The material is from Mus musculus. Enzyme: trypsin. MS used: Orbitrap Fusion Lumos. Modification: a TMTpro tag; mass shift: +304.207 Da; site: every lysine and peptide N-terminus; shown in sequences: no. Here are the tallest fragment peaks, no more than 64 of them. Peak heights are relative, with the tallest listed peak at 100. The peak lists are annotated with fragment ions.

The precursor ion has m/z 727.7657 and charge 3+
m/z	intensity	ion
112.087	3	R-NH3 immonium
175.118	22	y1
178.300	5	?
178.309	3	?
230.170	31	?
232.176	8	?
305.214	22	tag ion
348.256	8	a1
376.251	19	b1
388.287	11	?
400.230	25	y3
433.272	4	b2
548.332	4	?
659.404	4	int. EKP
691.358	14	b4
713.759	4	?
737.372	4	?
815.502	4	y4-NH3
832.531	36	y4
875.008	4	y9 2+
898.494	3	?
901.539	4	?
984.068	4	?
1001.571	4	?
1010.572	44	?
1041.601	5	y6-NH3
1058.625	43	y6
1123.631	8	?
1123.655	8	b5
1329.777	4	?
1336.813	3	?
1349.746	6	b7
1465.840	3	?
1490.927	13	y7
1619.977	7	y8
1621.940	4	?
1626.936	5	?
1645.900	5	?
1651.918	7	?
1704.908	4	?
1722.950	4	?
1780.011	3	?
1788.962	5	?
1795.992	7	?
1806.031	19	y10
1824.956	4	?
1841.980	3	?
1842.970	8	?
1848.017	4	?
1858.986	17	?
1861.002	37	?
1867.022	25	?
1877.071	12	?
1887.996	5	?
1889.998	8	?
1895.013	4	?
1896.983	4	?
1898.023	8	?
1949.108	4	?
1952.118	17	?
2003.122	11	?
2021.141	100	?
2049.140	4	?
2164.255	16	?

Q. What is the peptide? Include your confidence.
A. AGEEKPEKPQR
Probability: 99%

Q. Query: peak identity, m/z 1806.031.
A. The peak at m/z 1806.031 is the ion y10, which here means the last 10 residues (GEEKPEKPQR), charge 1+.

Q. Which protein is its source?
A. PEST proteolytic signal-containing nuclear protein (Pcnp, Q6P8I4), residues 6 to 16.

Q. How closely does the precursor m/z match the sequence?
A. The m/z calculates to 727.7651, so the error is +0.8 ppm.